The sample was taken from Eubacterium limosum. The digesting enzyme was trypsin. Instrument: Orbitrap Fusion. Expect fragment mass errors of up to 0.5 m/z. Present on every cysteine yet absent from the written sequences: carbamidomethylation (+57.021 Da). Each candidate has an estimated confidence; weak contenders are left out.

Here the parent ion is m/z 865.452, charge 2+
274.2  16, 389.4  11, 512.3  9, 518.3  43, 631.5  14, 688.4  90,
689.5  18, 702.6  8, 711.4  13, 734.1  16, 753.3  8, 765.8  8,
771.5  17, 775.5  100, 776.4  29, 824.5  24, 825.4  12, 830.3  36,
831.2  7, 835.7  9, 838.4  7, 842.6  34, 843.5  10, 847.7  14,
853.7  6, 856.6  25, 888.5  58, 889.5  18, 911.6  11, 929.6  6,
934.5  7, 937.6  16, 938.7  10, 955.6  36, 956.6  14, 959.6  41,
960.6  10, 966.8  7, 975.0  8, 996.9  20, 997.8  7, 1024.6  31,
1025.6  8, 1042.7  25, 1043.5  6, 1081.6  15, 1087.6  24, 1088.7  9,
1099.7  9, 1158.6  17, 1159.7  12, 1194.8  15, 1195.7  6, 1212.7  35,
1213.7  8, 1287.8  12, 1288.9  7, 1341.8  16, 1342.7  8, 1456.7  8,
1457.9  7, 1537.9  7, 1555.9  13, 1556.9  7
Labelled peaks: 274.2 is y2+ | 389.4 is y3+ | 518.3 is y4+ | 631.5 is y5+ | 688.4 is y6+ | 775.5 is y7+ | 888.5 is y8+ | 959.6 is y9+ | 1087.6 is y10+ | 1158.6 is y11+ | 1287.8 is y12+ | 765.8 is y14++ | 771.5 is b7+ | 842.6 is b8+ | 955.6 is b9+ | 1042.7 is b10+ | 1099.7 is b11+ | 1212.7 is b12+ | 1341.8 is b13+ | 1456.7 is b14+ | 1555.9 is b15+ | 753.3 is b7-H2O+ | 824.5 is b8-H2O+ | 937.6 is b9-H2O+ | 1024.6 is b10-H2O+ | 1081.6 is b11-H2O+ | 1194.8 is b12-H2O+ | 1537.9 is b15-H2O+ | 856.6 is parent-H2O++ | 689.5 is y6+ M+1 | 776.4 is y7+ M+1 | 825.4 is b8-H2O+ M+1 | 843.5 is b8+ M+1 | 889.5 is y8+ M+1 | 938.7 is b9-H2O+ M+1 | 956.6 is b9+ M+1 | 960.6 is y9+ M+1 | 1043.5 is b10+ M+1 | 1088.7 is y10+ M+1 | 1159.7 is y11+ M+1 | 1213.7 is b12+ M+1 | 1288.9 is y12+ M+1 | 1342.7 is b13+ M+1 | 1457.9 is b14+ M+1 | 1556.9 is b15+ M+1
Sequences that fit:
1. ISIEEAQALSGIEDVR: 99%
Modifications: none
Calculated mass: 1728.8894 Da
Bond coverage: 13 of 15
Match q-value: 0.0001
Precursor neutral mass: 1728.889 Da
Residues whose order the peaks leave open: I1-S2, I3-E4